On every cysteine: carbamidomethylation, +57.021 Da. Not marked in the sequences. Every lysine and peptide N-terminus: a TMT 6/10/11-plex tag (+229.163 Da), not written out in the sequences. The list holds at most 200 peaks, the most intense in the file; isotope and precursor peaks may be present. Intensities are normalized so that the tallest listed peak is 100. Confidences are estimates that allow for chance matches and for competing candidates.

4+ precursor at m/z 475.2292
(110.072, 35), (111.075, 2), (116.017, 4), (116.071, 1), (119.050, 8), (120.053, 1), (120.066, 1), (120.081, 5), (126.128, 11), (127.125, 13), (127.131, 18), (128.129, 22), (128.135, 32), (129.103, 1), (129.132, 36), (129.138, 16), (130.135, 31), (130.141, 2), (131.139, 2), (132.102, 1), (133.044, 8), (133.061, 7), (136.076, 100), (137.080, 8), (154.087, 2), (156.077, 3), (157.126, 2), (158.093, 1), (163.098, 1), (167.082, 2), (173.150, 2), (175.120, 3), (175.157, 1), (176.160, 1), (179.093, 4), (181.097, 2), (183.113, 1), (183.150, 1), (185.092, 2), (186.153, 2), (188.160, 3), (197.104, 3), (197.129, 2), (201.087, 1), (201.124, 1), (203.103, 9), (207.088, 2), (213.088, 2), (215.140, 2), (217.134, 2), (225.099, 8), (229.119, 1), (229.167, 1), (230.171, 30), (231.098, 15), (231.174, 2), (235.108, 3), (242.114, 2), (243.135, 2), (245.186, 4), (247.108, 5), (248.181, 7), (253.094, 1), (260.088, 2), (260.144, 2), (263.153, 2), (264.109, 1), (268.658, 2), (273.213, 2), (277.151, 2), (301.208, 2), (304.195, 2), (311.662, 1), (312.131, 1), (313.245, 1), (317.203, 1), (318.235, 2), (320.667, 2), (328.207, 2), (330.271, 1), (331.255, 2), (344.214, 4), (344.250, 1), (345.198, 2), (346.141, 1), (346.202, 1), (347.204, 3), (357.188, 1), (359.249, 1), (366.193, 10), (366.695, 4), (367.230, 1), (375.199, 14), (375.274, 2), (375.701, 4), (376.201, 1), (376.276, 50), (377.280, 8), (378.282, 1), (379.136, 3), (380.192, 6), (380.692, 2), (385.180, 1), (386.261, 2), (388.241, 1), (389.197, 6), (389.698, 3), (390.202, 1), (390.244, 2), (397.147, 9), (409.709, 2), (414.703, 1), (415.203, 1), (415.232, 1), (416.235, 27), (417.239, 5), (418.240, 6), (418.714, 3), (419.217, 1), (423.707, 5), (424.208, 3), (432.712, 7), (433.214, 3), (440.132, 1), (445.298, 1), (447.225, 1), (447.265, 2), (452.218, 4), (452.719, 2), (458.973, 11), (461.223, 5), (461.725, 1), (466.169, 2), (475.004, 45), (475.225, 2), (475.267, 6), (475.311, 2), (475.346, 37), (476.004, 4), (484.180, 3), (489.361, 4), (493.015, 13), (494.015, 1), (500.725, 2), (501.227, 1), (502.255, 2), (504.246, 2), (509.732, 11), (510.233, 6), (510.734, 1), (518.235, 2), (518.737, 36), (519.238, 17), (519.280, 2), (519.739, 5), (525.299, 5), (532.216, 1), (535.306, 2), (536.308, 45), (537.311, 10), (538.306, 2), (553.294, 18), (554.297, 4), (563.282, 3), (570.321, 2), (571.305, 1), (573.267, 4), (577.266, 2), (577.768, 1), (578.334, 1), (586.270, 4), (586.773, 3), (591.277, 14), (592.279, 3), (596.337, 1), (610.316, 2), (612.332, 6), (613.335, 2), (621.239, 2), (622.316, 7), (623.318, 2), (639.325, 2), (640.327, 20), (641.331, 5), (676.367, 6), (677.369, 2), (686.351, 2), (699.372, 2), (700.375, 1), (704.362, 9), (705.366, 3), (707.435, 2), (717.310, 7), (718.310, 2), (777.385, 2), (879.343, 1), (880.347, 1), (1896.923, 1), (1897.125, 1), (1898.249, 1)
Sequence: AN[Deamidated]HSHSGDYYCK - firm, 99%
PTMs: deamidation on N2
Calculated mass: 1896.8830 Da
Matched intensity: 63%
Bond coverage: 11 of 11
Order not fixed by the main ion series: none
Interpreted peaks:
ion	m/z
H immonium	110.07
H immonium 13C	111.08
reporter ion	126.13
reporter ion	127.13
reporter ion	127.13
reporter ion	128.13
reporter ion	128.14
reporter ion	129.13
reporter ion	129.14
reporter ion	130.14
reporter ion	130.14
reporter ion	131.14
C(cam) immonium	133.04
Y immonium	136.08
Y immonium 13C	137.08
int. HS-CO	197.10
int. HS-H2O	207.09
int. HS	225.10
cleaved tag	230.17
cleaved tag 13C	231.17
int. N[Deamidated]H	253.09
int. SGD	260.09
y2-NH3²⁺	260.14
y2²⁺	268.66
a1	273.21
b3²⁺	277.15
b1	301.21
b4-H2O²⁺	311.66
int. SHS	312.13
b4²⁺	320.67
y1-NH3	359.25
y1	376.28
y1 13C	377.28
y1 13C2	378.28
b5-H2O²⁺	380.19
b5-H2O²⁺ 13C	380.69
a2	388.24
b5²⁺	389.20
b5²⁺ 13C	389.70
b5²⁺ 13C2	390.20
int. HSGD	397.15
b2	416.24
b2 13C	417.24
b6-H2O²⁺	423.71
b6-H2O²⁺ 13C	424.21
b6²⁺	432.71
b6²⁺ 13C	433.21
b7-H2O²⁺	452.22
b7-H2O²⁺ 13C	452.72
b7²⁺	461.22
b7²⁺ 13C	461.73
precursor⁴⁺	475.23
b8-H2O²⁺	509.73
b8-H2O²⁺ 13C	510.23
b8-H2O²⁺ 13C2	510.73
b8²⁺	518.74
b8²⁺ 13C	519.24
y2-NH3	519.28
b8²⁺ 13C2	519.74
a3	525.30
y2	536.31
y2 13C	537.31
y2 13C2	538.31
b3	553.29
b3 13C	554.30
a4	612.33
a4 13C	613.34
b4-H2O	622.32
b4-H2O 13C	623.32
b4	640.33
b4 13C	641.33
y3	699.37
y3 13C	700.38
b5	777.39

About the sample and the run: Taxon: Mus musculus. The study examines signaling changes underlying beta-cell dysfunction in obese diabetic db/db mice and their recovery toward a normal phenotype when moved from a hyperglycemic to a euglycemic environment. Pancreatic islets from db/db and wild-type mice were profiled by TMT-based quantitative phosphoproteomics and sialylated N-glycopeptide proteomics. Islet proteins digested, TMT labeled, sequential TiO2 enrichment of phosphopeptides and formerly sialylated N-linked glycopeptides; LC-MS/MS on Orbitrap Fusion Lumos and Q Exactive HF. Sample details: strain: C57BL/6J; material: pancreatic islets.